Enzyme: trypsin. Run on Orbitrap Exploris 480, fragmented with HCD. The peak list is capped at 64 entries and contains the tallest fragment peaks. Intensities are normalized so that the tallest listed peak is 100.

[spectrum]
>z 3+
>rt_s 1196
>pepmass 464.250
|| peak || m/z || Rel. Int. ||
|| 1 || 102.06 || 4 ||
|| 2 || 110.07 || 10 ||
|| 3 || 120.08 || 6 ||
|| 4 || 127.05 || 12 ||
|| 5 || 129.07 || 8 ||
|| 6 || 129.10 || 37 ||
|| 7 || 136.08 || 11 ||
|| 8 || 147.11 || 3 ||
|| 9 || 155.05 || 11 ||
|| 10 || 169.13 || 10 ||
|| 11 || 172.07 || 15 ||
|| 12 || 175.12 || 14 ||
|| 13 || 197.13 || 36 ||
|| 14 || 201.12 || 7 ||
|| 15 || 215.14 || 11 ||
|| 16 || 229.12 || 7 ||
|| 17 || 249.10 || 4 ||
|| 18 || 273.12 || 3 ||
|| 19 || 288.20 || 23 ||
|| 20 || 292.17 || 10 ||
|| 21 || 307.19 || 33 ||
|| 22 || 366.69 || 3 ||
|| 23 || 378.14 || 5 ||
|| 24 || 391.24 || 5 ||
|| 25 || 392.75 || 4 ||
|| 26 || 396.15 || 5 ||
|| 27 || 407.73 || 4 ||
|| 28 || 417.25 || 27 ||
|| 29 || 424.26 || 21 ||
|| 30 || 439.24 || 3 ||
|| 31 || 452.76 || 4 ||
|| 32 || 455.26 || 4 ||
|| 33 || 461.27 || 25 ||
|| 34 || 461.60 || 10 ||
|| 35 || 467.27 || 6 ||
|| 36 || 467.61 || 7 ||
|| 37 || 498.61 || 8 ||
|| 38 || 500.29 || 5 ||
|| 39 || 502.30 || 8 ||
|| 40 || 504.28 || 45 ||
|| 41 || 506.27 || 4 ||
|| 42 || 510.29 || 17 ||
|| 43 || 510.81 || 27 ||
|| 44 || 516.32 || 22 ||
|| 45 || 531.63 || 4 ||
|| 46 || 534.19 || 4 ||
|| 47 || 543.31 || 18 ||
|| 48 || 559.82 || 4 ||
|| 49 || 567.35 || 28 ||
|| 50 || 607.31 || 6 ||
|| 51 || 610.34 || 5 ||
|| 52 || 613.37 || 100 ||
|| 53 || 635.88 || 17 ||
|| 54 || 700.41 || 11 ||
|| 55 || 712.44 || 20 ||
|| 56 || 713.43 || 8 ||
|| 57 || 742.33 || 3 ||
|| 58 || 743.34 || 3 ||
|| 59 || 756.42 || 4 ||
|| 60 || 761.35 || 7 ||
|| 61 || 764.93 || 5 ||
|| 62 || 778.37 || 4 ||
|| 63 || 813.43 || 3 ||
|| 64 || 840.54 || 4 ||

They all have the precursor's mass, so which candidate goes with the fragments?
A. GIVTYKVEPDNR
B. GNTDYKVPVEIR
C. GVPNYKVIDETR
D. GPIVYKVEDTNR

Selected: B, GNTDYKVPVEIR. Number of matched b and y ions: 1 for A, 14 for B, 1 for C and 1 for D.

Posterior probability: 99%
Ion assignments: 175.12 -> y1, 288.20 -> y2, 417.25 -> y3, 516.32 -> y4, 613.37 -> y5, 307.19 -> y5^2, 712.44 -> y6, 840.54 -> y7, 502.30 -> y8^2, 559.82 -> y9^2, 610.34 -> y10^2, 172.07 -> b2, 273.12 -> b3, 778.37 -> b7, 155.05 -> b2-NH3, 534.19 -> b5-NH3, 761.35 -> b7-NH3, 391.24 -> YKV internal, 102.06 -> Imm-E, 136.08 -> Imm-Y